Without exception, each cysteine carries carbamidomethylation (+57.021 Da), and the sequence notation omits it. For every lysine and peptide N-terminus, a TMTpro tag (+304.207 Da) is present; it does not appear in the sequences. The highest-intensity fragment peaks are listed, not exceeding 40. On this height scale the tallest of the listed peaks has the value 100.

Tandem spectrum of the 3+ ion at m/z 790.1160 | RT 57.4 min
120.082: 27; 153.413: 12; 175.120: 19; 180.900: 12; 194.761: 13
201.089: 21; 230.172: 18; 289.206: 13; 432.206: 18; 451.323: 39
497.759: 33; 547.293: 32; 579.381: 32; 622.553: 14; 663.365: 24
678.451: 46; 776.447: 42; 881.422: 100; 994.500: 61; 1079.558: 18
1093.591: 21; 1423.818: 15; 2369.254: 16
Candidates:
1) TESGSDLVAEIANVVQK: 0.90
Chemical formula: C90[13C]14H176N22[15N]4O35; Precursor mass error: +5.0 ppm; Explained intensity: 46%; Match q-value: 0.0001; Source protein: Peptidyl-glycine alpha-amidating monooxygenase (Pam, P97467); Residues: 420-436; Neutral mass: 2367.326 Da; Stretches of unproven order: T1-D6, V8-V14
Fragment assignments: 881.422: b6; 994.500: b7; 678.451: y3; 451.323: y1; 579.381: y2; 201.089: int. AE

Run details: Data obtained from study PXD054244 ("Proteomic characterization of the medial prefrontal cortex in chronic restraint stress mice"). Sample source (organism): Mus musculus. Conditions of this sample: material: medial prefrontal cortex. For digestion, trypsin was used. Acquisition was done on Orbitrap Fusion Lumos.